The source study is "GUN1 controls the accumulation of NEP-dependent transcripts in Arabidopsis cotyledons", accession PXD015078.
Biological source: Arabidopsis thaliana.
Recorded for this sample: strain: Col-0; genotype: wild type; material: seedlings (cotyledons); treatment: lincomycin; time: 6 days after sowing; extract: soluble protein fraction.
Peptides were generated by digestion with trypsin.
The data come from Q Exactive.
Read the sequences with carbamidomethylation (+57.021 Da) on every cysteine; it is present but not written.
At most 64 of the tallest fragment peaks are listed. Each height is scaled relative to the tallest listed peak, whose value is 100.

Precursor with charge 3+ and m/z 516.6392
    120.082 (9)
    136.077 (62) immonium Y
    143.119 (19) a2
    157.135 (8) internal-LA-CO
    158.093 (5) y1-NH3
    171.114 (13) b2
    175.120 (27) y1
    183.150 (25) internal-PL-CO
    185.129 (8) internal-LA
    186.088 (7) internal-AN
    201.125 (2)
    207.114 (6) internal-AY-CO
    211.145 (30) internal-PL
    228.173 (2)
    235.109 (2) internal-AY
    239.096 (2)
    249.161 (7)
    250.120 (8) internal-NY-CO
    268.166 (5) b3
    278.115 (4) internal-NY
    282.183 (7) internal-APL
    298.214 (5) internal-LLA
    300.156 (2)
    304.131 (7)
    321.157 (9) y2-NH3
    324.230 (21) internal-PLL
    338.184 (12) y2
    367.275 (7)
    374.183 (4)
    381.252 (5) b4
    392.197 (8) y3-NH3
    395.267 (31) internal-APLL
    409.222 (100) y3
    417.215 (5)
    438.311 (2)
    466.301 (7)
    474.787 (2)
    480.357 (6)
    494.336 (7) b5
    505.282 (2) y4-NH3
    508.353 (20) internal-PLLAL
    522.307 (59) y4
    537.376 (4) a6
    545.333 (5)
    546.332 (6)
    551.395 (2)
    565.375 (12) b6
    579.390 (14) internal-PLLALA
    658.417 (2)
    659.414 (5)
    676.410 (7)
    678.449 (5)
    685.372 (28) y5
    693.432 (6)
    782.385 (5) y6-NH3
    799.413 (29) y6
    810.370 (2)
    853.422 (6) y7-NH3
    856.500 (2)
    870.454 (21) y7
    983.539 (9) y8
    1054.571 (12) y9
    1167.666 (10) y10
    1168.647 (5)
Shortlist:
#1 VAPLLALANYIAYR	very strong, 99%
Error: +5.6 ppm | Matched intensity: 86% | Bond coverage: 12 of 13 | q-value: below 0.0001 | Measured neutral mass: 1546.896 Da | Stretches of unproven order: V1-A2